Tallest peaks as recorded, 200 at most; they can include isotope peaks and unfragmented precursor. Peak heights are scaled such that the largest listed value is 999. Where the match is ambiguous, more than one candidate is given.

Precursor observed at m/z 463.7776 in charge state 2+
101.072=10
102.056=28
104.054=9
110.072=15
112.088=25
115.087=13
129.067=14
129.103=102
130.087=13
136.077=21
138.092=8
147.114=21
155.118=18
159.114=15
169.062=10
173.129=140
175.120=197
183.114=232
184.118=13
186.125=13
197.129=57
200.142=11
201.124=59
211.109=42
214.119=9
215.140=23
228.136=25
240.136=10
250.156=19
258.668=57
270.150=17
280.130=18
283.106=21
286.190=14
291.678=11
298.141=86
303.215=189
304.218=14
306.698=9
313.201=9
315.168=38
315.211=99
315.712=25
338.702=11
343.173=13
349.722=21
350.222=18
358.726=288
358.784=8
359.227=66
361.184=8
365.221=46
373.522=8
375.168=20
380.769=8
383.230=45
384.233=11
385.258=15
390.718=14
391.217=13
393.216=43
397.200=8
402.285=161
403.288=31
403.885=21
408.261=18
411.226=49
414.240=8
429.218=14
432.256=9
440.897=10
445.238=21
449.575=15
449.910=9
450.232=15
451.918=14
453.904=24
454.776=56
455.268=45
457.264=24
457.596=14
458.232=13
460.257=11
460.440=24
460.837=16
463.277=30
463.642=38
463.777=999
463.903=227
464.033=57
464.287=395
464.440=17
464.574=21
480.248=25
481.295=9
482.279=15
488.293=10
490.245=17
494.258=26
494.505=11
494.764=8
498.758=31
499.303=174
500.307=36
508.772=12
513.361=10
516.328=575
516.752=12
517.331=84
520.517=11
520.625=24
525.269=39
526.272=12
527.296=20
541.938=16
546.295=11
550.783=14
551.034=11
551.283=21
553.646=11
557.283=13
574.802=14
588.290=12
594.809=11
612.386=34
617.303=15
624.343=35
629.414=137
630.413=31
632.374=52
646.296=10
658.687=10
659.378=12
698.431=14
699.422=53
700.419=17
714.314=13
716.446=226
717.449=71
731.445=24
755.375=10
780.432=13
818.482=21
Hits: {"[Glu->pyro-Glu]-EVSLNVKR": "fairly high"}
Modifications: cyclisation to pyroglutamate on the N-terminus; Theoretical neutral mass: 925.5345 Da; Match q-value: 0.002; From protein: Small ribosomal subunit protein uS13 (rpsM, A0A8S0Y203); Protein's organism: Acididesulfobacillus acetoxydans; Precursor neutral mass: 925.541 Da; Order taken from the database: none
Interpreted peaks: 175.120 -> y1, 303.215 -> y2, 402.285 -> y3, 516.328 -> y4, 258.668 -> y4^2+, 629.414 -> y5, 315.211 -> y5^2+, 716.446 -> y6, 358.726 -> y6^2+, 408.261 -> y7^2+, 211.109 -> b2, 298.141 -> b3, 411.226 -> b4, 525.269 -> b5, 624.343 -> b6, 286.190 -> y2-NH3, 385.258 -> y3-NH3, 499.303 -> y4-NH3, 250.156 -> y4-NH3^2+, 612.386 -> y5-NH3, 306.698 -> y5-NH3^2+, 698.431 -> y6-H2O, 699.422 -> y6-NH3, 349.722 -> y6-H2O^2+, 280.130 -> b3-H2O, 393.216 -> b4-H2O, 183.114 -> a2, 383.230 -> a4, 454.776 -> precursor-H2O^2+, 455.268 -> precursor-NH3^2+, 463.777 -> precursor^2+, 173.129 -> internal SL-CO, 186.125 -> internal NV-CO, 200.142 -> internal LN-CO, 201.124 -> internal SL, 214.119 -> internal NV, 228.136 -> internal LN, 315.168 -> internal SLN, 102.056 -> immonium E, 112.088 -> immonium R-NH3, 184.118 -> a2 13C, 304.218 -> y2 13C, 315.712 -> y5^2+ 13C, 350.222 -> y6-H2O^2+ 13C, 359.227 -> y6^2+ 13C, 384.233 -> a4 13C, 403.288 -> y3 13C, 500.307 -> y4-NH3 13C, 517.331 -> y4 13C, 526.272 -> b5 13C, 630.413 -> y5 13C, 717.449 -> y6 13C

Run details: Organism of origin: Acididesulfobacillus acetoxydans. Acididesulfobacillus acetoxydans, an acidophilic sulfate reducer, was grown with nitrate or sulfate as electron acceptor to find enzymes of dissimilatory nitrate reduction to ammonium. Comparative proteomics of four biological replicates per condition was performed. Conditions of this sample: strain: DSM 29876; material: cells; medium: anoxic basal medium with glycerol and yeast extract; time: mid-exponential phase; treatment: sulfate as electron acceptor (20 mM sulfate). Peptides were produced with trypsin as the protease. The instrument was Orbitrap Exploris 480, and the fragmentation method was HCD.